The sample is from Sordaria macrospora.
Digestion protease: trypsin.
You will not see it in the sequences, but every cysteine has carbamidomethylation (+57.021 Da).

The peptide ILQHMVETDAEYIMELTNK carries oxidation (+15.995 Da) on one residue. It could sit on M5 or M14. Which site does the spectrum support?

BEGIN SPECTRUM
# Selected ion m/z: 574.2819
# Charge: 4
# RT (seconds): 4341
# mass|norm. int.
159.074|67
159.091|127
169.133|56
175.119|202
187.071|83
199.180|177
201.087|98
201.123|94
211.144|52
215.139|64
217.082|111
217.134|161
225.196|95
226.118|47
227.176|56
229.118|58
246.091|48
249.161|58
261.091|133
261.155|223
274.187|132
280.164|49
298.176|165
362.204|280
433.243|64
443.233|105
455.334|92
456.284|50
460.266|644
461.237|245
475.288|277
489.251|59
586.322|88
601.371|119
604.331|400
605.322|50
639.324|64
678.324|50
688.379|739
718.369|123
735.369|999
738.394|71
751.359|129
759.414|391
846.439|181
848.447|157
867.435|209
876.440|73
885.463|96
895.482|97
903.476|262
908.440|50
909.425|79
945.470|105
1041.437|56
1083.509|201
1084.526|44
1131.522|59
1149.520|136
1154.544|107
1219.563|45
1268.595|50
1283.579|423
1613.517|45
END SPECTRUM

The ions y6 at 735.369, b7 at 867.435 and b11 at 1283.579 fit M5 and not M14. The modified residue is M5: ILQHM(ox)VETDAEYIMELTNK.

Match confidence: 99%
Explained peaks: [(261.16, "y2"), (362.20, "y3"), (475.29, "y4"), (604.33, "y5"), (735.37, "y6"), (848.45, "y7"), (227.18, "b2"), (639.32, "b5"), (738.39, "b6"), (867.44, "b7"), (1083.51, "b9"), (1154.54, "b10"), (1283.58, "b11"), (586.32, "y5-H2O"), (199.18, "a2")]